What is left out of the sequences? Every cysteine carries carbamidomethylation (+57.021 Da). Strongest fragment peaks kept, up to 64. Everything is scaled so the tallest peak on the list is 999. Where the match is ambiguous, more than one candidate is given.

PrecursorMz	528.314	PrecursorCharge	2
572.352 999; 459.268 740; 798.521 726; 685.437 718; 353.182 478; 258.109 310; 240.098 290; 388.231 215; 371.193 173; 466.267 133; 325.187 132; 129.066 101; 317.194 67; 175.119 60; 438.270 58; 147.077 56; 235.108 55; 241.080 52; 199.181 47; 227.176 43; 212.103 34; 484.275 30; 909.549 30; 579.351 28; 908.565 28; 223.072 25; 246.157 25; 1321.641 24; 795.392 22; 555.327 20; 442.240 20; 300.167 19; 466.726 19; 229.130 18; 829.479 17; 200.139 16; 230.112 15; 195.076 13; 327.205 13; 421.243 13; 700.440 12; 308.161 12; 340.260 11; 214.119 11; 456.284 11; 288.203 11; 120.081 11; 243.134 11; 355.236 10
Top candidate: EQLLLAAAAR
Certainty: confident, 99%
Other candidates: -
Modified residues: none | Intensity explained: 89% | Protein: T-complex protein 1 subunit eta (LOC113507248, A0A7E5WZQ1) | Position in protein: 431-440 | Taxon: Trichoplusia ni
Fragment matches: 175.119 y1, 246.157 y2, 317.194 y3, 388.231 y4, 459.268 y5, 572.352 y6, 685.437 y7, 798.521 y8, 258.109 b2, 371.193 b3, 484.275 b4, 229.130 y2-17, 300.167 y3-17, 442.240 y5-17, 555.327 y6-17, 909.549 y9-17, 240.098 b2-18, 241.080 b2-17, 353.182 b3-18, 466.267 b4-18, 579.351 b5-18, 230.112 a2, 456.284 a4, 199.181 internal LL-28, 214.119 internal AAA, 227.176 internal LL, 327.205 internal LAAA, 340.260 internal LLL, 355.236 internal QLL

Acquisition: Species listed for the study: Spodoptera frugiperda and Trichoplusia ni. The sample: strain: High Five; material: cells; extract: tryptic peptides, high pH reversed-phase prefractionated; method: MaxQuant Andromeda peak list, HCD FTMS. Protein cleavage by trypsin. Fragment peaks have been charge-reduced to 1+ wherever their charge could be determined.